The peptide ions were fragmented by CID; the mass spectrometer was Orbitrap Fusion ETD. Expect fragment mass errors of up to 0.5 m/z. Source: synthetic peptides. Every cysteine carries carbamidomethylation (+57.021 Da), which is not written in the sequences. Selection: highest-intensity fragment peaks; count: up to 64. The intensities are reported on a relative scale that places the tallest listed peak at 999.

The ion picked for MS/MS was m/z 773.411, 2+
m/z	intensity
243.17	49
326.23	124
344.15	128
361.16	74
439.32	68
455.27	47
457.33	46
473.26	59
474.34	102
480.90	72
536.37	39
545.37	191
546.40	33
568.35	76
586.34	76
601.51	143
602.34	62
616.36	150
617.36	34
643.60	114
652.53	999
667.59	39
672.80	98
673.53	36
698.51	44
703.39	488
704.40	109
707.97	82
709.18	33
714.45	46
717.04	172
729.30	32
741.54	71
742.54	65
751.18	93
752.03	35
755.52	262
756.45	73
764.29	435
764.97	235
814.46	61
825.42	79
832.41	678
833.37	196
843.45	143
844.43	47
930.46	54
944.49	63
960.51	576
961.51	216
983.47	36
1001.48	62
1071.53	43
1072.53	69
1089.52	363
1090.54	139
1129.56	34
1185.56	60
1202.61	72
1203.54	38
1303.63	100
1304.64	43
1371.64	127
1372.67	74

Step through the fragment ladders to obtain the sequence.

The precursor is at m/z 773.411, its charge is 2+, and its neutral mass is 1544.807 Da.

y series from the C-terminal end, starting value H2O + H+ (19.018):
y ion 361.16: +342.14 = a gap that may be R + W (this step gives no order)
y ion 474.34: +113.18 = L/I
y ion 545.37: +71.03 = A
y ion 616.36: +70.99 = A
y ion 703.39: +87.03 = S
y ion 832.41: +129.02 = E
y ion 960.51: +128.10 = K/Q
y ion 1089.52: +129.01 = E
y ion 1202.61: +113.09 = L/I
y ion 1303.63: +101.02 = T
From the end of the y ladder to the whole peptide (MH+): 242.18 = a gap that may be E + L/I, or K/Q + N (this step gives no order)

b ions in order from the N-terminus, measured from a proton (1.007):
b2 243.17: +242.16 = a gap that may be E + L/I, or K/Q + N (this step gives no order)
b3 344.15: +100.98 = T
b5 586.34: +242.19 = a gap that may be E + L/I, or K/Q + N (this step gives no order)
b6 714.45: +128.11 = K/Q
b7 843.45: +129.00 = E
b8 930.46: +87.01 = S
b9 1001.48: +71.02 = A
b ion 1371.64: +370.16 = an open gap
How far from the last b ion to MH+ minus water? 156.16 = R

Across the two ladders, b 1371.64 to the complement of y 361.16: 185.98 = a gap that may be W, or A + D, or E + G, or S + V (this step gives no order)

Together the steps give [242.16 Da]TLE(K/Q)ESAAL[185.98 Da]R, with each open stretch written as its mass. I and L are not distinguished.

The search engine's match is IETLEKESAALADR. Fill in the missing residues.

- IE: calculated 242.127, observed 242.16
- AD: calculated 186.064, observed 185.98
Whole peptide: calculated 1544.805 Da, measured 1544.807.

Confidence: 99%
Assignments: {"b2": 243.17, "b3-H2O": 326.23, "b3": 344.15, "y3": 361.16, "b4-H2O": 439.32, "y4": 474.34, "y9++": 480.90, "y5": 545.37, "y5 13C": 546.40, "b5-H2O": 568.35, "b5": 586.34, "y6": 616.36, "y6 13C": 617.36, "y12++": 652.53, "y7": 703.39, "y7 13C": 704.40, "y13-H2O++": 707.97, "b6": 714.45, "y13++": 717.04, "prec-H2O++": 764.29, "y8-H2O": 814.46, "b7-H2O": 825.42, "y8": 832.41, "y8 13C": 833.37, "b7": 843.45, "b7 13C": 844.43, "b8": 930.46, "y9": 960.51, "y9 13C": 961.51, "b9-H2O": 983.47, "b9": 1001.48, "y10-H2O": 1071.53, "y10": 1089.52, "y10 13C": 1090.54, "y11": 1202.61, "y11 13C": 1203.54, "y12": 1303.63, "y12 13C": 1304.64, "b13": 1371.64, "b13 13C": 1372.67}